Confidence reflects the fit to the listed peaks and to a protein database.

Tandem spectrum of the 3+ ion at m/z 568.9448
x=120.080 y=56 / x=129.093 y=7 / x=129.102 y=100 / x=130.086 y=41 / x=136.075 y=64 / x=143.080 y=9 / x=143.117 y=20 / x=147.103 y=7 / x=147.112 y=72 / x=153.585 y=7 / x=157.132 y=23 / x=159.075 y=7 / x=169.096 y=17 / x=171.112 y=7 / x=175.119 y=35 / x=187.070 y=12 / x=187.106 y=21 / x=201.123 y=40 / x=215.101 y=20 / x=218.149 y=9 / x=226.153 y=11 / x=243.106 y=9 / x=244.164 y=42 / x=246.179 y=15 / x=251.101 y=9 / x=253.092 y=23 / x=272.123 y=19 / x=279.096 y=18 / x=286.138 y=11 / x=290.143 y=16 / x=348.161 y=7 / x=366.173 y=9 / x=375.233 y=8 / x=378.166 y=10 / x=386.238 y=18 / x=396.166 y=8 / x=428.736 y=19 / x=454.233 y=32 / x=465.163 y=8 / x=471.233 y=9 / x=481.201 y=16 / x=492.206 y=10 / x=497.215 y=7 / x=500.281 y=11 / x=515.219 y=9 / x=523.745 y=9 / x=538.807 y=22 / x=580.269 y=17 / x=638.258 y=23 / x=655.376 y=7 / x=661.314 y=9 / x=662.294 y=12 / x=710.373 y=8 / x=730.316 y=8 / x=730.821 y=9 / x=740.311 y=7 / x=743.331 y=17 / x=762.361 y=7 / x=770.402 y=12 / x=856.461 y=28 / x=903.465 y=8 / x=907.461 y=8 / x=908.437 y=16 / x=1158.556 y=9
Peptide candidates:
- VDGIYDADPMKNPAAK (prob. 90%)
Modifications: none | Molecular formula: C74H117N19O25S | Calculated monoisotopic mass: 1703.8189 Da | Matched intensity: 41% | Bond coverage: 7 of 15 | Protein match: Uridylate kinase (pyrH, A0A0K2GB29) | Residues: 164-179
Identified fragments:
x=120.080 y=56 ? / x=129.093 y=7 ? / x=129.102 y=100 y1-H2O / x=130.086 y=41 y1-NH3 / x=136.075 y=64 immonium Y / x=143.080 y=9 ? / x=143.117 y=20 ? / x=147.103 y=7 ? / x=147.112 y=72 y1 / x=153.585 y=7 ? / x=157.132 y=23 ? / x=159.075 y=7 ? / x=169.096 y=17 ? / x=171.112 y=7 ? / x=175.119 y=35 ? / x=187.070 y=12 ? / x=187.106 y=21 a2 / x=201.123 y=40 y2-NH3 / x=215.101 y=20 b2 / x=218.149 y=9 y2 / x=226.153 y=11 ? / x=243.106 y=9 ? / x=244.164 y=42 ? / x=246.179 y=15 ? / x=251.101 y=9 ? / x=253.092 y=23 ? / x=272.123 y=19 b3 / x=279.096 y=18 ? / x=286.138 y=11 int(DGI) / x=290.143 y=16 ? / x=348.161 y=7 ? / x=366.173 y=9 ? / x=375.233 y=8 ? / x=378.166 y=10 ? / x=386.238 y=18 y4 / x=396.166 y=8 ? / x=428.736 y=19 y8 2+ / x=454.233 y=32 ? / x=465.163 y=8 ? / x=471.233 y=9 int(PMKN) / x=481.201 y=16 ? / x=492.206 y=10 ? / x=497.215 y=7 ? / x=500.281 y=11 y5 / x=515.219 y=9 ? / x=523.745 y=9 ? / x=538.807 y=22 ? / x=580.269 y=17 ? / x=638.258 y=23 ? / x=655.376 y=7 ? / x=661.314 y=9 ? / x=662.294 y=12 ? / x=710.373 y=8 ? / x=730.316 y=8 ? / x=730.821 y=9 ? / x=740.311 y=7 ? / x=743.331 y=17 ? / x=762.361 y=7 ? / x=770.402 y=12 ? / x=856.461 y=28 y8 / x=903.465 y=8 ? / x=907.461 y=8 ? / x=908.437 y=16 ? / x=1158.556 y=9 ?
Probably co-isolated: DIHDVYFVK, 2+, precursor 568.29. Ions: 246.179 = y2, 366.173 = b3, 481.201 = b4, 580.269 = b5, 655.376 = y5, 743.331 = b6, 770.402 = y6, 907.461 = y7

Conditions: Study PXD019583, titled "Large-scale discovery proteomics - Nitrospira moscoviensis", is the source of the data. The sample material stems from Nitrospira moscoviensis. Conditions of this sample: run type: fraction series; strain: M-1; genome: NZ_CP011801.1; material: cells; medium: NOB mineral salts medium with nitrite; setting: membrane bioreactor, steady state; extract: soluble protein fraction, high pH reversed-phase fractionated; fraction: high pH fraction 3. Digested with trypsin. The instrument was Q Exactive.